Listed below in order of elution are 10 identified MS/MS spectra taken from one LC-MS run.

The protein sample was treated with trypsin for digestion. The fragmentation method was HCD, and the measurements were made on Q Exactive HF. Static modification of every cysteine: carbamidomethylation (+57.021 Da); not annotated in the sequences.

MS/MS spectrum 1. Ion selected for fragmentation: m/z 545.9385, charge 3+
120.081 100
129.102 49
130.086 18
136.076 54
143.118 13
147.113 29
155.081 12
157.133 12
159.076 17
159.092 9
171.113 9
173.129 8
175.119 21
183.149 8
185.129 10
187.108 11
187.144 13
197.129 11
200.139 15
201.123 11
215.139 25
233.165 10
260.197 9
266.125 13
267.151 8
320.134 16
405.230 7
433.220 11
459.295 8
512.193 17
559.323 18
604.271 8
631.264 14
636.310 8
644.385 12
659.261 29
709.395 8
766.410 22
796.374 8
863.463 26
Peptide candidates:
1) GAHMDFIPGSYAQIK isolated at M+1 | 99%
Marked peaks: 147.113 y1, 260.197 y2, 459.295 y4, 709.395 y6, 766.410 y7, 863.463 y8, 266.125 b3, 512.193 b5, 659.261 b6, 129.102 y1-H2O, 130.086 y1-NH3, 631.264 a6, 155.081 internal-PG, 604.271 internal-PGSYAQ, 120.081 immonium F, 136.076 immonium Y

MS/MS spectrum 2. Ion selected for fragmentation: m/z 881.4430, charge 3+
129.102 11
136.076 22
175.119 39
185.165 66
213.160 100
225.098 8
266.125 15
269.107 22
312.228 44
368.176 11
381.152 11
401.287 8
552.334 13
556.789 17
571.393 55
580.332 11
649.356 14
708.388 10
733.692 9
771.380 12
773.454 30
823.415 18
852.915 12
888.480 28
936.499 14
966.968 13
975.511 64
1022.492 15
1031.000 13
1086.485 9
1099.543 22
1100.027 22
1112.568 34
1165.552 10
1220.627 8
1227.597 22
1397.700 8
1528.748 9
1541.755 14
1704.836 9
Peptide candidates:
1) IVVMHQDIYGSGLDHSDSDGIILR isolated at M+2 | 99%
Marked peaks: 175.119 y1, 401.287 y3, 571.393 y5, 773.454 y7, 888.480 y8, 975.511 y9, 1112.568 y10, 556.789 y10++, 1227.597 y11, 1397.700 y13, 1541.755 y15, 771.380 y15++, 852.915 y16++, 966.968 y18++, 1031.000 y19++, 213.160 b2, 312.228 b3, 580.332 b5, 708.388 b6, 823.415 b7, 936.499 b8, 1528.748 b14, 1022.492 y19-NH3++, 185.165 a2, 552.334 a5, 225.098 internal-HS, 266.125 internal-HQ, 269.107 internal-MH, 368.176 internal-VMH, 381.152 internal-HQD, 136.076 immonium Y

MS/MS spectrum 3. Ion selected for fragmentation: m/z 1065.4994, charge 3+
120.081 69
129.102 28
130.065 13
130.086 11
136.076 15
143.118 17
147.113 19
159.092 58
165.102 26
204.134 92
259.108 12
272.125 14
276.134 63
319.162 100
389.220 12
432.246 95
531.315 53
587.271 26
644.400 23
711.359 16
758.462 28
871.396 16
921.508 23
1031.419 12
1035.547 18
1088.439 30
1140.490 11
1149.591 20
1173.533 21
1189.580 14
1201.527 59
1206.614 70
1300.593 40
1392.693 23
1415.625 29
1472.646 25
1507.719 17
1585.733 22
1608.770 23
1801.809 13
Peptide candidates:
1) FQLQGHCCGIVDGITDWGNNYNLVIDGK isolated at M+1 | 99%
Marked peaks: 147.113 y1, 204.134 y2, 319.162 y3, 432.246 y4, 531.315 y5, 644.400 y6, 921.508 y8, 1035.547 y9, 1149.591 y10, 1206.614 y11, 1392.693 y12, 1507.719 y13, 1608.770 y14, 276.134 b2, 389.220 b3, 711.359 b6, 871.396 b7, 1031.419 b8, 1088.439 b9, 1201.527 b10, 1300.593 b11, 1415.625 b12, 1472.646 b13, 1585.733 b14, 1801.809 b16, 129.102 y1-H2O, 130.086 y1-NH3, 1189.580 y11-NH3, 259.108 b2-NH3, 1173.533 a10, 272.125 internal-VDG, 120.081 immonium F, 136.076 immonium Y, 159.092 immonium W

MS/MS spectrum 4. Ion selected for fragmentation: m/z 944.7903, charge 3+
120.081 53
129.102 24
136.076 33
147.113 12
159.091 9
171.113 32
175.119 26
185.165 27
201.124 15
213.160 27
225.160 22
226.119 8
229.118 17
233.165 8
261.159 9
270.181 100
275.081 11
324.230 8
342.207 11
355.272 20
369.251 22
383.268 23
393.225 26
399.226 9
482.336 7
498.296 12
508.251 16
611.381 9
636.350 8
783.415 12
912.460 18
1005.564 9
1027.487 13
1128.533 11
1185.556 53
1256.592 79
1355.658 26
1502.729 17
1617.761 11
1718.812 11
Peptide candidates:
1) IGVLVEVNCETDFVAGTDEFKDFAR isolated at M+1 | 98%
Marked peaks: 175.119 y1, 393.225 y3, 508.251 y4, 636.350 y5, 783.415 y6, 912.460 y7, 1027.487 y8, 1128.533 y9, 1185.556 y10, 1256.592 y11, 1355.658 y12, 1502.729 y13, 1617.761 y14, 1718.812 y15, 171.113 b2, 270.181 b3, 383.268 b4, 482.336 b5, 611.381 b6, 355.272 a4, 185.165 internal-VL-CO, 201.124 internal-VE-CO, 213.160 internal-VL, 229.118 internal-VE, 275.081 internal-NC, 369.251 internal-GVLV, 120.081 immonium F

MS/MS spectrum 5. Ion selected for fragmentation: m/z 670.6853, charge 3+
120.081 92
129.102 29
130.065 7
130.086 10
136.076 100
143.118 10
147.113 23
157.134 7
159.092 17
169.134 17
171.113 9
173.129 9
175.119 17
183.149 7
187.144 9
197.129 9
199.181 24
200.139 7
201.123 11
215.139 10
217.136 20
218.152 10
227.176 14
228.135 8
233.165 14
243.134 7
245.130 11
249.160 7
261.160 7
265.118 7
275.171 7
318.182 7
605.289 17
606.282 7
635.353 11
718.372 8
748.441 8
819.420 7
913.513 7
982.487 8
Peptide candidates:
1) ILNAAGADLEYEIFNVGAK isolated at M+2 | 90%
Marked peaks: 147.113 y1, 218.152 y2, 275.171 y3, 635.353 y6, 318.182 y6++, 748.441 y7, 227.176 b2, 129.102 y1-H2O, 130.086 y1-NH3, 200.139 y2-H2O, 201.123 y2-NH3, 199.181 a2, 215.139 internal-LE-CO, 228.135 internal-LN, 233.165 internal-IF-CO, 243.134 internal-LE, 261.160 internal-IF, 120.081 immonium F, 136.076 immonium Y

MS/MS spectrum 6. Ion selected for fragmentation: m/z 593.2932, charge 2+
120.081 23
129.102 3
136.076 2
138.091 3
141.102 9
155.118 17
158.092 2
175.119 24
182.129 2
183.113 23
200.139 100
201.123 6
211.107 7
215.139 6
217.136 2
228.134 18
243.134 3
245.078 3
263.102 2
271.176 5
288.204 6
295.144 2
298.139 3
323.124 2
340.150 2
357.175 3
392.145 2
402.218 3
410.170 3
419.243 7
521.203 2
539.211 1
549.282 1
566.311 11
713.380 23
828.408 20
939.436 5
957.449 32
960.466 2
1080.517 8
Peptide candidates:
1) NLEDFFMLR isolated at M+1 | 99%
Marked peaks: 175.119 y1, 288.204 y2, 419.243 y3, 566.311 y4, 713.380 y5, 828.408 y6, 957.449 y7, 228.134 b2, 357.175 b3, 158.092 y1-NH3, 271.176 y2-NH3, 402.218 y3-NH3, 549.282 y4-NH3, 939.436 y7-H2O, 211.107 b2-NH3, 340.150 b3-NH3, 200.139 a2, 215.139 internal-LE-CO, 243.134 internal-LE, 245.078 internal-ED, 263.102 internal-DF, 295.144 internal-FF, 392.145 internal-EDF, 410.170 internal-DFF, 539.211 internal-EDFF, 120.081 immonium F

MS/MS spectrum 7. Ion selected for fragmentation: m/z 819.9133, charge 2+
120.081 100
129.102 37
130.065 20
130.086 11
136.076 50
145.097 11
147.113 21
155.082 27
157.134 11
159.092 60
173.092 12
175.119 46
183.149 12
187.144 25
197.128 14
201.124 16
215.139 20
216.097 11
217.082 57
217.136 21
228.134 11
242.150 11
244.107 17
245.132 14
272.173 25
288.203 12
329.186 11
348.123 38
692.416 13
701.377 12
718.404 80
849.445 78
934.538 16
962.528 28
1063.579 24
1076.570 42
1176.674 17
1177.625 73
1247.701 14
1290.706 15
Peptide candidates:
1) TDMLTNIMPFWLR isolated at M+1 | 99%
Marked peaks: 175.119 y1, 288.203 y2, 718.404 y5, 849.445 y6, 962.528 y7, 1076.570 y8, 1177.625 y9, 1290.706 y10, 217.082 b2, 348.123 b3, 701.377 y5-NH3, 187.144 internal-LT-CO, 197.128 internal-LT-H2O, 215.139 internal-LT, 216.097 internal-TN, 217.136 internal-ML-CO, 228.134 internal-NI, 245.132 internal-ML, 120.081 immonium F, 159.092 immonium W

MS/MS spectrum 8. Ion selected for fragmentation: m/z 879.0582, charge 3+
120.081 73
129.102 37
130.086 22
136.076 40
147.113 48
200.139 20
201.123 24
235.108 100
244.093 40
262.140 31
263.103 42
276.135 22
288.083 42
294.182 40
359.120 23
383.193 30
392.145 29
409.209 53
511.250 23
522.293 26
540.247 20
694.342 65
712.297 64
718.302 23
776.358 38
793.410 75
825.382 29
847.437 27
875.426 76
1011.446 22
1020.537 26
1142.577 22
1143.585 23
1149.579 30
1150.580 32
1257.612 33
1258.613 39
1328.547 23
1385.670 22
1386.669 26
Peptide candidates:
1) DGDAYTILTDIQGMEDALGDMDFK isolated at M+1 | 90%
Marked peaks: 147.113 y1, 294.182 y2, 409.209 y3, 540.247 y4, 712.297 y6, 825.382 y7, 1011.446 y9, 1328.547 y12, 288.083 b3, 359.120 b4, 129.102 y1-H2O, 130.086 y1-NH3, 718.302 b7-H2O, 244.093 internal-GDA, 120.081 immonium F, 136.076 immonium Y

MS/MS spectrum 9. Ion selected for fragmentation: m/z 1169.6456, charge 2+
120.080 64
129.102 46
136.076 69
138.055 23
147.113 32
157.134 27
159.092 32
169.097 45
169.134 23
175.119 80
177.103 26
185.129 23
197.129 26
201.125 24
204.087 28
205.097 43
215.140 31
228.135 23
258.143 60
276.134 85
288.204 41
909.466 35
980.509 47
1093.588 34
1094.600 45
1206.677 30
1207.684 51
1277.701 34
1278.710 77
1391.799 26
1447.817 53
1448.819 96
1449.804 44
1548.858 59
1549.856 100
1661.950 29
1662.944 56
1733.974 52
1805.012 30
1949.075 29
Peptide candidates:
1) GFAIGSAALTGLALLASYIEEIR isolated at M+2 | 99%
Marked peaks: 175.119 y1, 288.204 y2, 909.466 y7, 980.509 y8, 1093.588 y9, 1206.677 y10, 1277.701 y11, 1447.817 y13, 1548.858 y14, 1661.950 y15, 205.097 b2, 276.134 b3, 177.103 a2, 157.134 internal-AI-CO, 185.129 internal-AI, 197.129 internal-LT-H2O, 215.140 internal-LT, 258.143 internal-IGS, 120.080 immonium F, 136.076 immonium Y, 1094.600 y9 isotope, 1207.684 y10 isotope, 1278.710 y11 isotope, 1448.819 y13 isotope, 1549.856 y14 isotope, 1662.944 y15 isotope

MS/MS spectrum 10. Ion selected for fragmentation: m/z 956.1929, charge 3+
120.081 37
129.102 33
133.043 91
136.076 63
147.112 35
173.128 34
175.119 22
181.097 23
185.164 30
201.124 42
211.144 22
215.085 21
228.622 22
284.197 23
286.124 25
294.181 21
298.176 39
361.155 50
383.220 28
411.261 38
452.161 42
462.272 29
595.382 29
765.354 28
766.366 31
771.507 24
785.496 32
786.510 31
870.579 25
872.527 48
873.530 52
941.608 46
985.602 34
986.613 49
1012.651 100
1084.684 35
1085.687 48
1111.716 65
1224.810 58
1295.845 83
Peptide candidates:
1) SLCYQLPSLIM(+15.99)DGTAIVISPLIALMK isolated at M+3 | 90%
Marked peaks: 147.112 y1, 462.272 y4, 785.496 y7, 872.527 y8, 985.602 y9, 1084.684 y10, 201.124 b2, 361.155 b3, 765.354 b6, 129.102 y1-H2O, 173.128 a2, 284.197 internal-AIV, 298.176 internal-LPS, 411.261 internal-LPSL, 452.161 internal-CYQ, 133.043 immonium C(cam), 136.076 immonium Y, 873.530 y8 isotope, 986.613 y9 isotope, 1085.687 y10 isotope